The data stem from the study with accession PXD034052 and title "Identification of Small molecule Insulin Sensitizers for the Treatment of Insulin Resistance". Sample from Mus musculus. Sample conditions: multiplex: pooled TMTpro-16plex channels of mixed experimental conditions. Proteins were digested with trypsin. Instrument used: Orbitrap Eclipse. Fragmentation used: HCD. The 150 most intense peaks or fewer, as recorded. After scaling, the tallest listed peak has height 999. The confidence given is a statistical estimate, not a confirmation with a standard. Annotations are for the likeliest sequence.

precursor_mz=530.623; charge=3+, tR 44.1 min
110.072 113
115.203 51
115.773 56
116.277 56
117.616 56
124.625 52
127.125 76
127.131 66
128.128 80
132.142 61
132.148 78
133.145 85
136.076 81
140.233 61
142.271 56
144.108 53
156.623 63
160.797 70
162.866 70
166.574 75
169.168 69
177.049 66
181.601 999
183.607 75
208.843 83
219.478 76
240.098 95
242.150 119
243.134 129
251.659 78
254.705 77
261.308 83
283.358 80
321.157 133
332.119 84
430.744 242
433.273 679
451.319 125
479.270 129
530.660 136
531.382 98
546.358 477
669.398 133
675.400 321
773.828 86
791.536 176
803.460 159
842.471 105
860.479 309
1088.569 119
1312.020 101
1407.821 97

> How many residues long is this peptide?
Residue count: 11.

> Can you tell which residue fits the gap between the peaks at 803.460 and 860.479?
The distance between the peaks is 57.019, which fits the residue mass of glycine (G), 57.021.

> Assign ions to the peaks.
b1 +[TMTpro]-Q (433.273) | b2 +L (546.358) | b3 +E (675.400) | b4 +Q (803.460) | b5 +G (860.479) | b7 +PM (1088.569) | y2-H2O (242.150) | y2-NH3 (243.134) | b5-H2O (842.471) | reporter (127.125) | reporter (127.131) | reporter (128.128) | reporter (132.142) | reporter (132.148) | reporter (133.145)

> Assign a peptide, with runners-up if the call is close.
[TMTpro]-QLEQGPMIEQL (confident, 99%)

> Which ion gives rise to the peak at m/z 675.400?
m/z 675.400 is due to b3, that is, the first 3 residues (QLE), charge 1+.

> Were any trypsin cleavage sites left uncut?
None were missed.